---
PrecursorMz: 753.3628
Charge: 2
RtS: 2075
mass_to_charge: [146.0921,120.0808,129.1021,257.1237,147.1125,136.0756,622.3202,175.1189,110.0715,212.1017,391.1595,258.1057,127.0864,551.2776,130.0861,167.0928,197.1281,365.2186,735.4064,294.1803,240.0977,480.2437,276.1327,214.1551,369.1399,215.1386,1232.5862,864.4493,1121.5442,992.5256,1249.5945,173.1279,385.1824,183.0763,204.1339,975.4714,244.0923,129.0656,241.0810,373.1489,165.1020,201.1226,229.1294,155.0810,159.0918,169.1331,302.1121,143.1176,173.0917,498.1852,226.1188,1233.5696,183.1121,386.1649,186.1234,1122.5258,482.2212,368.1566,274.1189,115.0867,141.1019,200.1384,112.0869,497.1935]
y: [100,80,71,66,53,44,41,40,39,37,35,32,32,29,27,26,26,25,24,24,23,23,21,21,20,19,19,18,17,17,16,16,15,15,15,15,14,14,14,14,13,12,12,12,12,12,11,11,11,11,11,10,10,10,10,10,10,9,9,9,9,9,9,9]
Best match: [Carbamidomethyl]-AQQEQELAADAFK
Confidence: uncertain
Fragment annotation:
ion	m/z
imm F	120.0808
b1	129.0656
y1-H2O	129.1021
y1-NH3	130.0861
y1	147.1125
a2	229.1294
b2-NH3	240.0977
b2	257.1237
internal AAD	258.1057
y2	294.1803
y3	365.2186
b3-NH3	368.1566
b3	385.1824
internal QQE	386.1649
y4	480.2437
b4-NH3	497.1935
y5	551.2776
y6	622.3202
y7	735.4064
y8	864.4493
y9-NH3	975.4714
y10	1121.5442
y11-NH3	1232.5862
y11	1249.5945

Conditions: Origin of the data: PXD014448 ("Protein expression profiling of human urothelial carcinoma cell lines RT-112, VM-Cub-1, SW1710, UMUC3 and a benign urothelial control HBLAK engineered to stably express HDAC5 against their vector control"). Biological source: Homo sapiens. The sample: strain: UM-UC-3; material: cultured cells; genotype: HDAC5 overexpression (lentiviral); health: urothelial carcinoma; medium: DMEM GlutaMAX with 10% fetal calf serum. Protease for the digest: trypsin. Instrument: Q Exactive; fragmentation: HCD.